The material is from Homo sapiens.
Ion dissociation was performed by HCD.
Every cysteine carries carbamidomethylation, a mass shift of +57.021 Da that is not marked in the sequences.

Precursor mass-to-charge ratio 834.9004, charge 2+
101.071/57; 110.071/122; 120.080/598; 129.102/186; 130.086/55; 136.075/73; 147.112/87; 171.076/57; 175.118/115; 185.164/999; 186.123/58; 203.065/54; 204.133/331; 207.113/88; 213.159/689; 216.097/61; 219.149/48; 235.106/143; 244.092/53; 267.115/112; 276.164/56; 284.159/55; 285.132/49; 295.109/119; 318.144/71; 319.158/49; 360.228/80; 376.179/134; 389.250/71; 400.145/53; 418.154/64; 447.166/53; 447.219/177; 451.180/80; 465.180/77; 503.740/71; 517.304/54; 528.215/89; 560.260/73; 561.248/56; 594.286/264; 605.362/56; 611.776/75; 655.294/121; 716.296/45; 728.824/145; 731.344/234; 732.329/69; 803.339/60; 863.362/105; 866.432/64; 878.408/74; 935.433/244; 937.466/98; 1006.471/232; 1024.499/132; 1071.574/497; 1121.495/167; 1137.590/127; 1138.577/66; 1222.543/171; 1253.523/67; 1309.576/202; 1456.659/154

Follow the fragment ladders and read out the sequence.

The precursor's neutral mass is 1667.786 Da, given m/z 834.9004 and charge 2+.

y ladder, starting at 19.018 for water plus a proton, read from the C-terminus:
y1 147.112: +128.094 = K
y2 204.133: +57.021 = G
y3 319.158: +115.025 = D
y4 376.179: +57.021 = G
y5 447.219: +71.040 = A
y6 594.286: +147.067 = F
y7 731.344: +137.058 = H
y8 878.408: +147.064 = F
y9 935.433: +57.025 = G
y10 1006.471: +71.038 = A
y11 1121.495: +115.024 = D
y12 1222.543: +101.048 = T
y13 1309.576: +87.033 = S
Whole peptide (MH+) minus the last y ion: 359.22 = residues not identified by this step

b-ion ladder, read starting at the N-terminus, from a single proton (1.007):
b2 213.159: +212.152 = tentatively L/I + V, order unknown
b3 360.228: +147.069 = F

Reading, N- to C-terminus: [gap 212.152]FSTDAGFHFAGDGK (unresolved stretches are given as masses).

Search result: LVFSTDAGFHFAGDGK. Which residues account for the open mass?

212.152 = LV (calculated 212.152)
Peptide mass: 1667.794 Da (calculated).

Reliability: 0.99
What each peak is: 110.071 [imm(H)], 120.080 [imm(F)], 129.102 [y1-H2O], 130.086 [y1-NH3], 147.112 [y1], 185.164 [a2], 186.123 [y2-H2O], 204.133 [y2], 207.113 [int(FS-CO)], 213.159 [b2], 235.106 [int(FS)], 244.092 [int(DAG)], 285.132 [int(FH)], 319.158 [y3], 360.228 [b3], 376.179 [y4], 447.219 [y5], 451.180 [int(FSTD)], 503.740 [y10++], 561.248 [y11++], 594.286 [y6], 611.776 [y12++], 655.294 [y13++], 728.824 [y14++], 731.344 [y7], 878.408 [y8], 935.433 [y9], 1006.471 [y10], 1121.495 [y11], 1222.543 [y12], 1309.576 [y13]